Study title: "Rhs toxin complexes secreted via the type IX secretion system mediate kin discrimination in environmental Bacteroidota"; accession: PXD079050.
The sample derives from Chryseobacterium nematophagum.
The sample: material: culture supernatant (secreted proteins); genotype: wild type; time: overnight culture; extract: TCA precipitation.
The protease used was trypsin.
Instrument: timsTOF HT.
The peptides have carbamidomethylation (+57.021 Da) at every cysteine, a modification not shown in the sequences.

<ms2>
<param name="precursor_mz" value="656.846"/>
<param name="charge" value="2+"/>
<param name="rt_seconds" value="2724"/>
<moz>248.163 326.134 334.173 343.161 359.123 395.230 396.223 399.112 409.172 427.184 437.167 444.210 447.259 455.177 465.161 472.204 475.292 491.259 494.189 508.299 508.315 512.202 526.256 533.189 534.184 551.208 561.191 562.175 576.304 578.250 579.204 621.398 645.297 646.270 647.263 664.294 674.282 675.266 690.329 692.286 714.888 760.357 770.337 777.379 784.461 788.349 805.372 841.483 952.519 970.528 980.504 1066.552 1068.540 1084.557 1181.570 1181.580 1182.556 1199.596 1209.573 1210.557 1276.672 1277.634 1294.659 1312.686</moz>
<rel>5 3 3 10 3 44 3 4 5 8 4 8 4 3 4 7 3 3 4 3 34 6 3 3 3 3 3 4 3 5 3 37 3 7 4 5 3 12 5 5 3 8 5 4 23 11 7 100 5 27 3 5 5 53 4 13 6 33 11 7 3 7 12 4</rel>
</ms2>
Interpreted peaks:
248.16 → y2 +TK
395.23 → y3 +F
508.32 → y4 +I
621.40 → y5 +L
784.46 → y6 +Y
841.48 → y7 +G
970.53 → y8 +E
1084.56 → y9 +N
1199.60 → y10 +N[Deamidated]
343.16 → b3 +LN[Deamidated]N
472.20 → b4 +E
692.29 → b6 +GY
805.37 → b7 +L
952.52 → y8-H2O
1066.55 → y9-H2O
1181.58 → y10-H2O
1182.56 → y10-NH3
326.13 → b3-NH3
455.18 → b4-NH3
512.20 → b5-NH3
674.28 → b6-H2O
675.27 → b6-NH3
788.35 → b7-NH3
444.21 → a4
664.29 → a6
777.38 → a7
1312.69 → p
359.12 → int N[Deamidated]NE
447.26 → int GYLI
475.29 → int LIFT
Candidate: LN[Deamidated]NEGYLIFTK (0.99)
PTMs: deamidation on N2
Explained intensity: 76%
Order not fixed by the main ion series: T10-K11